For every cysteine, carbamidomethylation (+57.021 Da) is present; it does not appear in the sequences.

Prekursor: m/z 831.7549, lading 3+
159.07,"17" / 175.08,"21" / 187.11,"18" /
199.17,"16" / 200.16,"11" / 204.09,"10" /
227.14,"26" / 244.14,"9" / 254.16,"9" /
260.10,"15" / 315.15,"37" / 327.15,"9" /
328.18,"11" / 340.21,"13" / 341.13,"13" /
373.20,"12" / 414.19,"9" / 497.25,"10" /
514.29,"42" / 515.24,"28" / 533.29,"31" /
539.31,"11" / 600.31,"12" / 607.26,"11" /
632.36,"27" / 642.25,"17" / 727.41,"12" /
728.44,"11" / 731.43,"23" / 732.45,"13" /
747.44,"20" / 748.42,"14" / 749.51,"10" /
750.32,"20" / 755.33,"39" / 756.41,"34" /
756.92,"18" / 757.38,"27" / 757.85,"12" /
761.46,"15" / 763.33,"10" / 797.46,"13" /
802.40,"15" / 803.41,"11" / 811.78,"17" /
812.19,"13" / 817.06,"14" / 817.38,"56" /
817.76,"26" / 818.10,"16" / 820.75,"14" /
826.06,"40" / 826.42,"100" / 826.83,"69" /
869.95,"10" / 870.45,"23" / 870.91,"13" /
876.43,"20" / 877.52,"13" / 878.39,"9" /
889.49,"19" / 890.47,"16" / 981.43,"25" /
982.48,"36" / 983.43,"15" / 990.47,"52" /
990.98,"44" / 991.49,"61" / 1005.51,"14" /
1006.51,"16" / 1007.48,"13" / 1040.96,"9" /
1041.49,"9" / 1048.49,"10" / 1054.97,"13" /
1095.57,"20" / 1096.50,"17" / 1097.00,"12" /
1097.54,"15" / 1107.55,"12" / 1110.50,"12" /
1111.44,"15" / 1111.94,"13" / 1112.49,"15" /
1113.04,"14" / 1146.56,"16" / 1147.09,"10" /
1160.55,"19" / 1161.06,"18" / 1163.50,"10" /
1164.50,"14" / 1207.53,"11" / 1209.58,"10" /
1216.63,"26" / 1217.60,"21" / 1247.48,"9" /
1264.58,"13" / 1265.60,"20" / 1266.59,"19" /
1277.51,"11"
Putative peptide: DAQVTYDKIENPETSAVVCILK, 99%
Modifications: only the fixed ones | Formula: C108H177N27O38S | Monoisotopic mass: 2492.2469 Da | Protein match: Dynamin N-terminal domain-containing protein (Tery_4018, Q10XI8) | Organism: Trichodesmium erythraeum | Observed mass: 2492.243 Da | Order taken from the database: D1-Q3, T5-E10, P12-E13, L21-K22
Labelled peaks: 159.07 -> a2 | 187.11 -> b2 or y3++ | 260.10 -> y2 | 315.15 -> b3 | 373.20 -> y3 | 414.19 -> b4 | 497.25 -> b5-H2O | 533.29 -> y4 | 632.36 -> y5 | 731.43 -> y6 | 732.45 -> y6 isotope | 802.40 -> y7 | 826.06 -> parent-H2O+++ | 889.49 -> y8 | 990.47 -> y9 | 1006.51 -> a9 | 1146.56 -> b10-NH3 | 1163.50 -> b10 | 1216.63 -> y11 | 1217.60 -> y11 isotope | 1277.51 -> b11

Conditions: Source organism: Trichodesmium erythraeum IMS101. The sample: strain: IMS101. The proteins were cleaved with trypsin. MS instrument: Orbitrap Fusion. MS2 resolution: low (0.5 m/z tolerance).